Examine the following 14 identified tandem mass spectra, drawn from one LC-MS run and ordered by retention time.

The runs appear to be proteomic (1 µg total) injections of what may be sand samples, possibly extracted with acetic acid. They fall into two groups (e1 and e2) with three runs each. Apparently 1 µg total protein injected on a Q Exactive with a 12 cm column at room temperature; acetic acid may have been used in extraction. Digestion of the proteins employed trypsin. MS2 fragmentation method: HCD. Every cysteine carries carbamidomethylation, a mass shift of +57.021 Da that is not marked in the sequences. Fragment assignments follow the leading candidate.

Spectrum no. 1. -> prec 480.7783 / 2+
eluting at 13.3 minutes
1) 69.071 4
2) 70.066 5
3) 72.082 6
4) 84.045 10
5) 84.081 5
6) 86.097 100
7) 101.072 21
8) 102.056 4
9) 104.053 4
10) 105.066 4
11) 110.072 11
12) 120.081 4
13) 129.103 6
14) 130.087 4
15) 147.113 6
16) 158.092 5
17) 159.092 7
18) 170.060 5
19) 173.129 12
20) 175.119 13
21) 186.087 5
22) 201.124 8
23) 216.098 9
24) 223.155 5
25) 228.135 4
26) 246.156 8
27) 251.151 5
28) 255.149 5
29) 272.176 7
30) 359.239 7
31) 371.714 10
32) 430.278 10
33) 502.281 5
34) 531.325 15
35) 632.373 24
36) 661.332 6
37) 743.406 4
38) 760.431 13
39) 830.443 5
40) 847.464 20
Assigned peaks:
175.119 y1 +R
246.156 y2 +A
359.239 y3 +I
430.278 y4 +A
531.325 y5 +T
632.373 y6 +T
760.431 y7 +Q
847.464 y8 +S
201.124 b2 +IS
158.092 y1-17
743.406 y7-17
371.714 y7-18(2+)
830.443 y8-17
173.129 a2
216.098 int. SQ
84.045 imm. Q-17
86.097 imm. L/I
101.072 imm. Q
Potential peptides: {"ISQTTAIAR": 0.99}

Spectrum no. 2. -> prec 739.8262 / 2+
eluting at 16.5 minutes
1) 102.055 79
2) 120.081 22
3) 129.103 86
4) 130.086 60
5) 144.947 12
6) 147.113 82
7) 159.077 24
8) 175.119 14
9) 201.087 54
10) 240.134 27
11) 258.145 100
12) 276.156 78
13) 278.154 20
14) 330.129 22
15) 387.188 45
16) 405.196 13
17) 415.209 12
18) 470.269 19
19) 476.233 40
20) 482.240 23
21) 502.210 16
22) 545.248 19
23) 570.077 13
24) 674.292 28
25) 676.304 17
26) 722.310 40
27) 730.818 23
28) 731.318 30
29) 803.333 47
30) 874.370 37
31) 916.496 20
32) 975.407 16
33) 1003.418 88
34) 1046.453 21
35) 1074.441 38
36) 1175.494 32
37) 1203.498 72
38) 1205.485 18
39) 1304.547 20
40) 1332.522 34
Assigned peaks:
147.113 y1 +K
276.156 y2 +E
405.196 y3 +E
476.233 y4 +A
676.304 y6 +AE
545.248 b5
674.292 b6 +E
803.333 b7 +E
874.370 b8 +A
1003.418 b9 +E
502.210 b9(2+)
1074.441 b10 +A
1203.498 b11 +E
1332.522 b12 +E
129.103 y1-18
130.086 y1-17
258.145 y2-18
387.188 y3-18
1304.547 y12-18
1046.453 a10
1175.494 a11
730.818 parent-18(2+)
731.318 parent-17(2+)
201.087 int. EA
330.129 int. EEA
102.055 imm. E
Potential peptides: {"RDAAMEEAEAEEK": 0.99}

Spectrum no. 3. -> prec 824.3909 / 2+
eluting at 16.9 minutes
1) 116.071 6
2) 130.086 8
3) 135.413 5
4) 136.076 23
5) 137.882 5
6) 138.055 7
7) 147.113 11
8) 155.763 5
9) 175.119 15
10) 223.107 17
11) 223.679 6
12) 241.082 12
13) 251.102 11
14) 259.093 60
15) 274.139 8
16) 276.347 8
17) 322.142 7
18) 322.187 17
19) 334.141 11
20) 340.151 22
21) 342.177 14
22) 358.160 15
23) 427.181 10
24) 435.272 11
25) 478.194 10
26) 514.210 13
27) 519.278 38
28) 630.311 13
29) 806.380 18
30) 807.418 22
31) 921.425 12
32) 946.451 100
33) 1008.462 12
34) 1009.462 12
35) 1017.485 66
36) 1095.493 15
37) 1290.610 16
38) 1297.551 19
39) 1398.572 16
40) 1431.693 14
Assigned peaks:
147.113 y1 +K
519.278 y5
946.451 y9
1017.485 y10 +A
1290.610 y13 +SSV
259.093 b2 +EE
358.160 b3 +V
130.086 y1-17
630.311 y6-17
241.082 b2-18
340.151 b3-18
427.181 b4-18
514.210 b5-18
274.139 int. VSS
Potential peptides: {"EEVSSVAPSDQPTSSK": 0.90}

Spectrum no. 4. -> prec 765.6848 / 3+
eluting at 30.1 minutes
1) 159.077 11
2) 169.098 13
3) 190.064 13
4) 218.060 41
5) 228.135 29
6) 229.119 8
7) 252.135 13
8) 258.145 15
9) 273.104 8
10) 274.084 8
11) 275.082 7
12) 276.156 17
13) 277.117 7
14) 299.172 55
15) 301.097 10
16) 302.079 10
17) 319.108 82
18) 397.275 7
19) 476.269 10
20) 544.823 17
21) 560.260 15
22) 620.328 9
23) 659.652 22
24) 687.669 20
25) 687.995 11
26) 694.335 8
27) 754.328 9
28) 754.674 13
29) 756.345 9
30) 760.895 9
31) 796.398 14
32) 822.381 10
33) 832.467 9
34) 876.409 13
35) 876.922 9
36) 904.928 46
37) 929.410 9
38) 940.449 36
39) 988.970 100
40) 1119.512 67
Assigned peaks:
276.156 y2 +EK
476.269 y4 +TV
620.328 y6 +GS
760.895 y14(2+)
796.398 y15(2+) +A
876.409 y16(2+) +C
904.928 y17(2+) +G
940.449 y18(2+) +A
988.970 y19(2+) +P
659.652 y19(3+)
218.060 b2 +CG
319.108 b3 +T
258.145 y2-18
301.097 b3-18
190.064 a2
159.077 int. GT
169.098 int. PA
229.119 int. VE
Potential peptides: {"CGTPAGCAMVRPSGCIGSTVEK": 0.90}

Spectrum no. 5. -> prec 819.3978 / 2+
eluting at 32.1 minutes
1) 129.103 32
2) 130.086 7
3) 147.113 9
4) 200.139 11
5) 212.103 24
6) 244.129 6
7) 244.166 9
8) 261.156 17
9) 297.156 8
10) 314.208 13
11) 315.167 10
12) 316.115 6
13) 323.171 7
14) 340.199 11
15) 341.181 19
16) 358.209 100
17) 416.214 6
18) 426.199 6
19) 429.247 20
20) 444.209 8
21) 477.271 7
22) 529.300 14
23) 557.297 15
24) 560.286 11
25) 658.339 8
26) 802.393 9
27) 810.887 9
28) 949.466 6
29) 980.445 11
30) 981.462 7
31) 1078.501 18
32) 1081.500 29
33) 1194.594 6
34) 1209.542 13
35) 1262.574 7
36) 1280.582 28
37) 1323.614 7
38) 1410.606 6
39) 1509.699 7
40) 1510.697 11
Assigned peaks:
147.113 y1 +K
261.156 y2 +N
358.209 y3 +P
429.247 y4 +A
560.286 y5 +M
980.445 y9
1081.500 y10 +T
1194.594 y11 +I
1323.614 y12 +E
1509.699 y14 +GE
315.167 b3 +KGE
444.209 b4 +E
557.297 b5 +I
658.339 b6 +T
802.393 b8 +GS
949.466 b9 +F
1078.501 b10 +E
1209.542 b11 +M
1280.582 b12 +A
129.103 y1-18
130.086 y1-17
244.129 y2-17
340.199 y3-18
341.181 y3-17
297.156 b3-18
426.199 b4-18
1262.574 b12-18
416.214 a4
529.300 a5
810.887 parent-17(2+)
212.103 int. PN
316.115 int. GEE
1510.697 y14 M+1
Potential peptides: {"KGEEITGSFEMAPNK": 0.99}

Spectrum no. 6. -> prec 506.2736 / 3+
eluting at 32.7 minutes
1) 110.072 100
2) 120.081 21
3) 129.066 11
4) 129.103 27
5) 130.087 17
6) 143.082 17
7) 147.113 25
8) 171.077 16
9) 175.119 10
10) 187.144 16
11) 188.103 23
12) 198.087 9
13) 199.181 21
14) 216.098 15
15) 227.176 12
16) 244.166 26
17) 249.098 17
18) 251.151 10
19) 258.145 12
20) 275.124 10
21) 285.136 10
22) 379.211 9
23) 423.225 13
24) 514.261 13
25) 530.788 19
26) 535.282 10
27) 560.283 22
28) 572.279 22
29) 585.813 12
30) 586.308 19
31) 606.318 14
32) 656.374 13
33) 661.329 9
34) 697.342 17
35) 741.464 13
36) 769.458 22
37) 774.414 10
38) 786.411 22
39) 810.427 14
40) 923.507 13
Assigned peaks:
147.113 y1 +K
423.225 y3 +FE
560.283 y4 +H
697.342 y5 +H
810.427 y6 +I
923.507 y7 +L
530.788 y8(2+) +H
216.098 b2 +NT
129.103 y1-18
130.087 y1-17
258.145 y2-18
585.813 y9-18(2+)
586.308 y9-17(2+)
198.087 b2-18
188.103 a2
199.181 int. LI-28
227.176 int. LI
251.151 int. HL
275.124 int. HH
285.136 int. HF
379.211 int. IQH
535.282 int. IHHF
110.072 imm. H
120.081 imm. F
Potential peptides: {"NTIQHLIHHFEK": 0.99}

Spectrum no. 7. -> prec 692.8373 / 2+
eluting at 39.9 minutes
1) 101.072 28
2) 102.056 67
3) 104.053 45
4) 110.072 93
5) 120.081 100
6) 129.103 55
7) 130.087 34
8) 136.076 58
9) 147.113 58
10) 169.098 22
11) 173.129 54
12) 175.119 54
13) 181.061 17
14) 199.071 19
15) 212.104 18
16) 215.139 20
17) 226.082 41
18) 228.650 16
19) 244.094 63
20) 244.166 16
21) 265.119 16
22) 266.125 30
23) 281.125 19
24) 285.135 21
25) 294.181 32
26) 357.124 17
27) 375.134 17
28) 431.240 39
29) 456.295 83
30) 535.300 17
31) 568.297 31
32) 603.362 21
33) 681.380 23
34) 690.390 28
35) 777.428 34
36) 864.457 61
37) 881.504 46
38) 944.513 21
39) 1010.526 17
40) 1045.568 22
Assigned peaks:
147.113 y1 +K
294.181 y2 +F
431.240 y3 +H
568.297 y4 +H
681.380 y5 +I
881.504 y7 +SL
1010.526 y8 +E
244.094 b2 +EN
375.134 b3 +M
129.103 y1-18
130.087 y1-17
777.428 y6-17
864.457 y7-17
226.082 b2-18
357.124 b3-18
102.056 a1
285.135 int. HF
104.053 imm. M
110.072 imm. H
120.081 imm. F
Potential peptides: {"ENMESLIHHFK": 0.99}

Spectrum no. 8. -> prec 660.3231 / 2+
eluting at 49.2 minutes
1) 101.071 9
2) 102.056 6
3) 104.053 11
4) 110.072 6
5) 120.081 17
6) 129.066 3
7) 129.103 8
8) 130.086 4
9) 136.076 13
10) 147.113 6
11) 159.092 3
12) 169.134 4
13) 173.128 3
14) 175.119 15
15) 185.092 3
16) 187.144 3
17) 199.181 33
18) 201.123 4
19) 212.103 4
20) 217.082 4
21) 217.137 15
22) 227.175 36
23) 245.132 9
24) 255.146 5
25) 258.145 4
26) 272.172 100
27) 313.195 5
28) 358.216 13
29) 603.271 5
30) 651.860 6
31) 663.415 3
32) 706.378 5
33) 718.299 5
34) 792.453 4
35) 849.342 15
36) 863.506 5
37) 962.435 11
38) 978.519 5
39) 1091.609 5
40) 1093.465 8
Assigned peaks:
175.119 y1 +R
272.172 y2 +P
603.271 y5 +SED
718.299 y6 +D
849.342 y7 +M
1093.465 y9 +MI
227.175 b2 +LL
358.216 b3 +M
255.146 y2-17
199.181 a2
217.082 int. SE
217.137 int. LM-28
245.132 int. LM
102.056 imm. E
104.053 imm. M
Potential peptides: {"LLMIMDSEDPR": 0.99}

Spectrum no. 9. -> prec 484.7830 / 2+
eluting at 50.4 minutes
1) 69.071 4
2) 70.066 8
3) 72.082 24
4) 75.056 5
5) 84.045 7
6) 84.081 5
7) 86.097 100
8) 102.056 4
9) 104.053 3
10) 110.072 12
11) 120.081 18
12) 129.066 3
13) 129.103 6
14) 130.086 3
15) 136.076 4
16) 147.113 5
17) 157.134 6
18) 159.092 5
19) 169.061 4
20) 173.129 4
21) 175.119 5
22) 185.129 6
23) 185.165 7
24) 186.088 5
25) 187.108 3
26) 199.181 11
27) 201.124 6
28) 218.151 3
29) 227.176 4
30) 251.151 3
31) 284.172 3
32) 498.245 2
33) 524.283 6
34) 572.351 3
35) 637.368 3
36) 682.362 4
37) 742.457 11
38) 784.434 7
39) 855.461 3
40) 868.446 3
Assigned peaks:
175.119 y1 +R
524.283 y4 +SVY
637.368 y5 +L
784.434 y6 +F
185.129 b2 +IA
157.134 a2
173.129 int. LS-28
187.108 int. SV
201.124 int. LS
72.082 imm. V
86.097 imm. L/I
120.081 imm. F
136.076 imm. Y
Potential peptides: {"IAFLSVYR": 0.99}

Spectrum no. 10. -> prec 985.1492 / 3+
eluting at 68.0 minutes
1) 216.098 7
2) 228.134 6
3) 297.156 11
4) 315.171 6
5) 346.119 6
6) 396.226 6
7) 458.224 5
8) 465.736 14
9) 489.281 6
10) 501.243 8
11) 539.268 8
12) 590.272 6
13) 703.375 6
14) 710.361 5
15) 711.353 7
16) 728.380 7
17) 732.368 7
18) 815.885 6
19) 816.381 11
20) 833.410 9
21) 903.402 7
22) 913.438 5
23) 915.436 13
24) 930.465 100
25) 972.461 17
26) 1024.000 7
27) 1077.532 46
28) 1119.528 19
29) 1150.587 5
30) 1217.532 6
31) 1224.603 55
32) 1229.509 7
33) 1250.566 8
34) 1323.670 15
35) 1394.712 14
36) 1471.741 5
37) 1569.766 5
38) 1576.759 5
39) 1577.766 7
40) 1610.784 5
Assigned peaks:
489.281 y4
732.368 y6 +NE
833.410 y7 +T
930.465 y8 +P
465.736 y8(2+)
1077.532 y9 +F
539.268 y9(2+)
1224.603 y10 +F
1323.670 y11 +V
1394.712 y12 +A
228.134 b2 +LN
315.171 b3 +S
728.380 b7
816.381 y7-17
913.438 y8-17
297.156 b3-18
396.226 b4-18
710.361 b7-18
711.353 b7-17
216.098 int. QS
346.119 int. CGQ
Potential peptides: {"LNSVAGWSLACGQSQAVFFPTNEQSVR": 0.90}
Probably co-isolated: ADADLGDFHGETPYNVMFGPDICGPTR/3 at m/z 984.77, with y5 590.272, y8 915.436, y9 972.461, y10 1119.528, b12 1229.509, y11 1250.566

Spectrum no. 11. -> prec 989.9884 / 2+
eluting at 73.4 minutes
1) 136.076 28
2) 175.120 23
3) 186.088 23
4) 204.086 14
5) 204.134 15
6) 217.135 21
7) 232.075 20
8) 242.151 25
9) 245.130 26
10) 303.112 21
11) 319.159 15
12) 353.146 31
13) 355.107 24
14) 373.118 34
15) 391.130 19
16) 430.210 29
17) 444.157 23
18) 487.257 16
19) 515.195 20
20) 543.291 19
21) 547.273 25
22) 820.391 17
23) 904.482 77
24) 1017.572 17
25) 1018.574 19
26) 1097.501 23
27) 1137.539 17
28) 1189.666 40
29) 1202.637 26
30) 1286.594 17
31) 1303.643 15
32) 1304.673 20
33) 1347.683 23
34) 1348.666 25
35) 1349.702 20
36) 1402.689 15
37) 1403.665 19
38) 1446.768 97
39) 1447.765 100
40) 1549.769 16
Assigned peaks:
204.134 y2 +GK
319.159 y3 +D
547.273 y5 +EV
904.482 y8 +PFL
1017.572 y9 +L
1202.637 y11 +GQ
1349.702 y12 +F
1446.768 y13 +P
391.130 b3 +ETC
373.118 b3-18
444.157 b4-18
515.195 b5-18
303.112 int. CAA
430.210 int. PFGQ
487.257 int. PFLE
543.291 int. PFGQL
1018.574 y9 M+1
1447.765 y13 M+1
Potential peptides: {"ETCAAPFGQLPFLEVDGK": 0.99}

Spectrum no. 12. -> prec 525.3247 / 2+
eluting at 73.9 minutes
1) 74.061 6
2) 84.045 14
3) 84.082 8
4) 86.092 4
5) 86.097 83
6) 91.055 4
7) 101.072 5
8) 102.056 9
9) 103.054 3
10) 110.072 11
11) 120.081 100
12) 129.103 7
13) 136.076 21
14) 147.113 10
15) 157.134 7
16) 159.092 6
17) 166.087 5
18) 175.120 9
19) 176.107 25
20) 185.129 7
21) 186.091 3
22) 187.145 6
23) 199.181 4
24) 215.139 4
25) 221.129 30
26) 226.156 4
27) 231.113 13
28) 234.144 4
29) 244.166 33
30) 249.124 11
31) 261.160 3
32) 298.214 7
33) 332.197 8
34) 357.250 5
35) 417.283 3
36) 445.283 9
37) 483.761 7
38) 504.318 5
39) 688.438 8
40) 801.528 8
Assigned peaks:
147.113 y1 +K
244.166 y2 +P
357.250 y3 +L
504.318 y4 +F
688.438 y6 +AI
801.528 y7 +L
249.124 b2 +FT
129.103 y1-18
226.156 y2-18
231.113 b2-18
221.129 a2
157.134 int. LA-28
185.129 int. LA
187.145 int. TL-28
215.139 int. TL
261.160 int. IF
298.214 int. LAI
332.197 int. AIF
445.283 int. LAIF
74.061 imm. T
84.082 imm. K-17
86.097 imm. L/I
120.081 imm. F
Potential peptides: {"FTLAIFLPK": 0.99}

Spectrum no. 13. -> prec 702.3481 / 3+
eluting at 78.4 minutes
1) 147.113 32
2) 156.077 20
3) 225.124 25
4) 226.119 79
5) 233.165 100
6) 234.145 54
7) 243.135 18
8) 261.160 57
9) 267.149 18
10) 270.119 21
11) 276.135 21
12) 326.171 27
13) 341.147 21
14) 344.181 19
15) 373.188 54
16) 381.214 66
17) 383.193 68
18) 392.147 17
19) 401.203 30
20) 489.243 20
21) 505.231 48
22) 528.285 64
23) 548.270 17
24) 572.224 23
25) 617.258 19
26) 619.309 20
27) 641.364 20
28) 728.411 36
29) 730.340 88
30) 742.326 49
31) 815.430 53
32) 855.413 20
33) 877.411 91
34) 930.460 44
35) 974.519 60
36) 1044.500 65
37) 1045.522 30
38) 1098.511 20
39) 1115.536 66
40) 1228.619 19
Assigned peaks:
147.113 y1 +K
234.145 y2 +S
381.214 y3 +F
528.285 y4 +F
641.364 y5 +L
815.430 y7 +SS
930.460 y8 +D
1044.500 y9 +N
1115.536 y10 +A
1228.619 y11 +L
261.160 b2 +LF
505.231 b4 +ED
730.340 b6 +PQ
877.411 b7 +F
1098.511 y10-17
233.165 a2
226.119 int. PQ
276.135 int. QF
341.147 int. DPQ
373.188 int. PQF
392.147 int. FED
Potential peptides: {"LFEDPQFLANDSSLFFSK": 0.99}

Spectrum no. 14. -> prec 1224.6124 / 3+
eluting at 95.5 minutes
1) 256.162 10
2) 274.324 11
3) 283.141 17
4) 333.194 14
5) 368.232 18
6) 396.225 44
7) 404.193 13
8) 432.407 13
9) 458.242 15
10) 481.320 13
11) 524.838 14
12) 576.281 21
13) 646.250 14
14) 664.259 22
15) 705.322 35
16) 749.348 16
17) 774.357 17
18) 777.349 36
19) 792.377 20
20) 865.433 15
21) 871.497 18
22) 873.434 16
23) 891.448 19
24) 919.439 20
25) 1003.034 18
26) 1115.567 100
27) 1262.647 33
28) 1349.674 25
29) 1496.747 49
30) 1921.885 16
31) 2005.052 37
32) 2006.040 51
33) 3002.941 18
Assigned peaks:
333.194 y2 +WK
576.281 y5 +GGE
705.322 y6 +E
1115.567 y10
1262.647 y11 +F
1349.674 y12 +S
1496.747 y13 +F
2005.052 y18
1003.034 y18(2+)
404.193 b4
792.377 b8
891.448 b9 +V
774.357 b8-18
873.434 b9-18
283.141 int. PQG
396.225 int. GIPQ
2006.040 y18 M+1
Potential peptides: {"AGQFVSMAVPSDGSYGIPQGLIFSFPVTIEGGEWK": 0.90}